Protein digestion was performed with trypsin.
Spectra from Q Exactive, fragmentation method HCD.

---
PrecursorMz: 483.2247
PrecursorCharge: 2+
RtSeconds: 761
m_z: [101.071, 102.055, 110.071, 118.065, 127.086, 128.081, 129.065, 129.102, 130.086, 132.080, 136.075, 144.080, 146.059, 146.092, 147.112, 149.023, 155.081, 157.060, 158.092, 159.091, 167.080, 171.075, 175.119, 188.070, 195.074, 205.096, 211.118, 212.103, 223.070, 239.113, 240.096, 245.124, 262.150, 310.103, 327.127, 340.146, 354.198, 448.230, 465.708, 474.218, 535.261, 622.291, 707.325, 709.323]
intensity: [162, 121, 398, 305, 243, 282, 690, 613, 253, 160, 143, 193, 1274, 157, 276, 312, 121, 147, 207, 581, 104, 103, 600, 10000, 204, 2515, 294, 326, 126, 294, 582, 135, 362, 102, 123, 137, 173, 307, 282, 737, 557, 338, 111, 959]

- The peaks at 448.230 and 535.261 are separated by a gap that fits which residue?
  The residue mass of serine (S) is 87.032, which matches the gap of 87.031.

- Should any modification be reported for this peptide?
  No modifications to list.

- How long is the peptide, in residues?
  The peptide is 8 residues long.

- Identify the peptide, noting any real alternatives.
  QQSSSWSR
Estimated probability: 99%
Alternatives: nothing close

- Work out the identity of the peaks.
  709.323 y6 | 474.218 precursor-H2O++ | 175.119 y1 | 240.096 b2-NH3 | 159.091 Imm-W | 535.261 y4 | 262.150 y2 | 622.291 y5 | 448.230 y3 | 239.113 b2-H2O | 158.092 y1-NH3 | 101.071 a1 | 245.124 y2-NH3 | 327.127 b3-NH3

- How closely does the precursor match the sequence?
  Expected m/z 483.2254; deviation -1.5 ppm.

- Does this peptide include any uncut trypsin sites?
  There are none.